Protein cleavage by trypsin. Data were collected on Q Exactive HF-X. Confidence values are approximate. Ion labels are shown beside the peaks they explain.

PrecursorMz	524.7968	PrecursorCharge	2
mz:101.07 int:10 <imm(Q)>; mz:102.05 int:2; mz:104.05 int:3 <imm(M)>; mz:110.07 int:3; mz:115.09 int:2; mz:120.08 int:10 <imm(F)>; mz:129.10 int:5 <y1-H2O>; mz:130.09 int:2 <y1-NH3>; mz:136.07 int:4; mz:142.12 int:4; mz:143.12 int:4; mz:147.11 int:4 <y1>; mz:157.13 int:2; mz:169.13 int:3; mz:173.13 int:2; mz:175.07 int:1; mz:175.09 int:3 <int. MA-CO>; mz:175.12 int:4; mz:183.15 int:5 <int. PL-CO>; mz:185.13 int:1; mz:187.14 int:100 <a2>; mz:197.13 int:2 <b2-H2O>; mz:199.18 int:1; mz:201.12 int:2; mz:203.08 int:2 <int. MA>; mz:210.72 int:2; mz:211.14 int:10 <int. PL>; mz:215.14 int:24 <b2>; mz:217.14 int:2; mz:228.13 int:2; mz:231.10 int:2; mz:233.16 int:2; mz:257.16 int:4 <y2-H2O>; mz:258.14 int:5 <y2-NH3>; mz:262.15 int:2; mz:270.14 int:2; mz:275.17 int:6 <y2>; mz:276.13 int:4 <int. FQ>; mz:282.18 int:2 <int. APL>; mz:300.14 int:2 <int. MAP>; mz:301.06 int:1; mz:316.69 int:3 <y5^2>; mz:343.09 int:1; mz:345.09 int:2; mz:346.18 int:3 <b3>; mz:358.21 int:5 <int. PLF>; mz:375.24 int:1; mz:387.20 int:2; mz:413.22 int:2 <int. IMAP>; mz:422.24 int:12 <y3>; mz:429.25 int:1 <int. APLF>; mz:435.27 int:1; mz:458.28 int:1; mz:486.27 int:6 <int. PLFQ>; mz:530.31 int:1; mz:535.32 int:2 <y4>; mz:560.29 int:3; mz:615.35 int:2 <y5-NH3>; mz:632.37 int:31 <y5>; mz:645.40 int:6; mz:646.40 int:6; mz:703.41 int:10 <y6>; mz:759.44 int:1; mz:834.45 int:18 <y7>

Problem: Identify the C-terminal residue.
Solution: Lysine (K)

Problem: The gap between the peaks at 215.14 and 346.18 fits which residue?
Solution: gap=131.04; residue=methionine (M); residue mass=131.04

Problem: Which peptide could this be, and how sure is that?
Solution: {"TIMAPLFQK": "99%"}

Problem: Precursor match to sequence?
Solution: Using the theoretical m/z of 524.7966, one obtains an error of +0.3 ppm.

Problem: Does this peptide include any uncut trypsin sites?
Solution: Missed sites: 0.